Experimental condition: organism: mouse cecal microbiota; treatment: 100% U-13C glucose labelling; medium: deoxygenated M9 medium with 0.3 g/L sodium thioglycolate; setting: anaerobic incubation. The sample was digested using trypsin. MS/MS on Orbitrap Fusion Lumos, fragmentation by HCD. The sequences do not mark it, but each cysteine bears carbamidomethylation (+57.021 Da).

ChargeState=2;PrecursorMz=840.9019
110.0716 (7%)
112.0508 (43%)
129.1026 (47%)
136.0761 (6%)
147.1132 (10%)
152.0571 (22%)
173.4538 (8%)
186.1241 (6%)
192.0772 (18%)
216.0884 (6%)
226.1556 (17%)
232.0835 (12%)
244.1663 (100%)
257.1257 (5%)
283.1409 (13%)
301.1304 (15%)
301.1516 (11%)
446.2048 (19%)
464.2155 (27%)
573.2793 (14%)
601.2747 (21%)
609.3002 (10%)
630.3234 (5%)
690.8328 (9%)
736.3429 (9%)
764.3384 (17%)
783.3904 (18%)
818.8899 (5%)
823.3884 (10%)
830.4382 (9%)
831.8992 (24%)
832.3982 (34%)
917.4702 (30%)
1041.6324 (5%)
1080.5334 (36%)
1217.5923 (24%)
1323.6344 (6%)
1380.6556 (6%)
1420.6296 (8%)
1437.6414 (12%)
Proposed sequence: DGKYHYSSLNNGTPK
Conf.: firm
Other candidates: nothing close
Mods: none | Elemental formula: C73H109N21O25 | Bond coverage: 9 of 14 | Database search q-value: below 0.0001
Fragment matches:
m/z 147.1132: y1
m/z 244.1663: y2
m/z 630.3234: y6
m/z 830.4382: y8
m/z 917.4702: y9
m/z 1080.5334: y10
m/z 1217.5923: y11
m/z 609.3002: y11^2
m/z 1380.6556: y12
m/z 690.8328: y12^2
m/z 783.3904: y14^2
m/z 301.1516: b3
m/z 464.2155: b4
m/z 601.2747: b5
m/z 764.3384: b6
m/z 1437.6414: b13
m/z 129.1026: y1-18
m/z 226.1556: y2-18
m/z 283.1409: b3-18
m/z 446.2048: b4-18
m/z 573.2793: a5
m/z 736.3429: a6
m/z 831.8992: precursor-18^2
m/z 832.3982: precursor-17^2
m/z 186.1241: internal GK
m/z 301.1304: internal YH
m/z 110.0716: immonium H
m/z 136.0761: immonium Y